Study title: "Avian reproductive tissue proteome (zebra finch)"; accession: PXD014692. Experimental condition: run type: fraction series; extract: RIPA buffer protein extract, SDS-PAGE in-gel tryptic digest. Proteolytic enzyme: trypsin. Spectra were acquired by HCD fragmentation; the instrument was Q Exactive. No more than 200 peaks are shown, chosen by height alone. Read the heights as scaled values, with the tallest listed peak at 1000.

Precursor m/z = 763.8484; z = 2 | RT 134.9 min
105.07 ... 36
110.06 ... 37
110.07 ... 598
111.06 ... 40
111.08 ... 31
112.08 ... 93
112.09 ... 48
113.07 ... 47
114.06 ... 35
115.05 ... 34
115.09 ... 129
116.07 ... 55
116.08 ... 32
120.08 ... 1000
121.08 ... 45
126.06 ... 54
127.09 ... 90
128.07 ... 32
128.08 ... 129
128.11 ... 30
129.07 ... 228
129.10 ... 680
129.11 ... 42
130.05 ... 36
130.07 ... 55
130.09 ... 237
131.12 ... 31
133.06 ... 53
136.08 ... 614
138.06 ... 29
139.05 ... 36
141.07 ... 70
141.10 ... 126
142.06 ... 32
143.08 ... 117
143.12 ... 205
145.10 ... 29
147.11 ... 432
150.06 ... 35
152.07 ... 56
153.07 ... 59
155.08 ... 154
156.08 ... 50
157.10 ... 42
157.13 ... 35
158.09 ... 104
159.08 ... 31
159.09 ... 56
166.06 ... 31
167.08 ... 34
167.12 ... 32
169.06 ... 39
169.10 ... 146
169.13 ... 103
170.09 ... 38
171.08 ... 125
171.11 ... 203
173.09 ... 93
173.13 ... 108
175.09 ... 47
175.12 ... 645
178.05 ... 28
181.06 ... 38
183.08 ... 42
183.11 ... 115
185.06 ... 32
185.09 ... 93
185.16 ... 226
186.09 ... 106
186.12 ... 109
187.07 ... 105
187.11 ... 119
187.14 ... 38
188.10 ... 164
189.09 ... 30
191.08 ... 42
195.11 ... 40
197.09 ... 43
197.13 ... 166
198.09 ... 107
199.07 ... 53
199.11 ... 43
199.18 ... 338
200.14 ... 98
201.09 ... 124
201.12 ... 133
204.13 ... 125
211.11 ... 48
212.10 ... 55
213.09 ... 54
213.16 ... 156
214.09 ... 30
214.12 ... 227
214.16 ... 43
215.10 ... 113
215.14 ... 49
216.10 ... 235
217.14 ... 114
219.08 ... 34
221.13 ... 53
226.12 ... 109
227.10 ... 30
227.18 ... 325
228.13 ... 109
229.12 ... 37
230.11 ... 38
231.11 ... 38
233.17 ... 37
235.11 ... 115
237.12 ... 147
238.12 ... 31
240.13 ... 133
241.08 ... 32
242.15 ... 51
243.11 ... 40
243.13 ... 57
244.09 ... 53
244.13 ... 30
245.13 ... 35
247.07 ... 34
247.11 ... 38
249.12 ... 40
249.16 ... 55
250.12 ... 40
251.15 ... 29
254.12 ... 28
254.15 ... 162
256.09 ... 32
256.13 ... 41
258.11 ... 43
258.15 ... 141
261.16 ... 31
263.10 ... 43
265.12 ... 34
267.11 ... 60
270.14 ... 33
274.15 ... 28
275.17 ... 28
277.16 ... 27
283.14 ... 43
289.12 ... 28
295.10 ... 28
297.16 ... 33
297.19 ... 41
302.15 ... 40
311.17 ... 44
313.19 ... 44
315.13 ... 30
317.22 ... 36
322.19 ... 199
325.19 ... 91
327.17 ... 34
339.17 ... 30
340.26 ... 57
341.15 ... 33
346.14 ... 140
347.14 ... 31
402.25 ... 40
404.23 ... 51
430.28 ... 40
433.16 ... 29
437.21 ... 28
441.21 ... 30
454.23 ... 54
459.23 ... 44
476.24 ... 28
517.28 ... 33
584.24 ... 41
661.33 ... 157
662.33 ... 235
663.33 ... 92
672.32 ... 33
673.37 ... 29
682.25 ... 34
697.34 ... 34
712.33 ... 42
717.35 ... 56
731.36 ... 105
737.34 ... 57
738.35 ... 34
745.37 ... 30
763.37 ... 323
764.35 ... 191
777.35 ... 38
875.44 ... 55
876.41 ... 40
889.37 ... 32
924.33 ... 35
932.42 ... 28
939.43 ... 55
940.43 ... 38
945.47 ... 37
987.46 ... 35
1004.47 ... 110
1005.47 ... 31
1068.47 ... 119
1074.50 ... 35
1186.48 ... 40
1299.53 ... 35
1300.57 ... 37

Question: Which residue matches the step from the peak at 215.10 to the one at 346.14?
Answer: Subtraction gives 131.04, which matches the residue mass of methionine (M) (131.04).

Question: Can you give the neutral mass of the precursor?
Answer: With 1.00728 as the proton mass, (m/z − 1.00728) × 2 = 1525.682 Da.

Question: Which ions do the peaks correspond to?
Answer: y1 +R (175.12), y2 +F (322.19), y3 +D (437.21), y4 +M[Oxidation] (584.24), y5 +I (697.34), y7 +NQ (939.43), y8 +E (1068.47), b2 +VD (215.10), b3 +M (346.14), y1-NH3 (158.09), y7-CH4SO (875.44), b2-H2O (197.09), a2 (187.11), imm R-NH3 (112.09), imm F (120.08), imm R (129.11), imm F iso1 (121.08), y7 iso1 (940.43)

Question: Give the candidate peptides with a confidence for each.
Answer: VDMLENQIM[Oxidation]DFR - 90%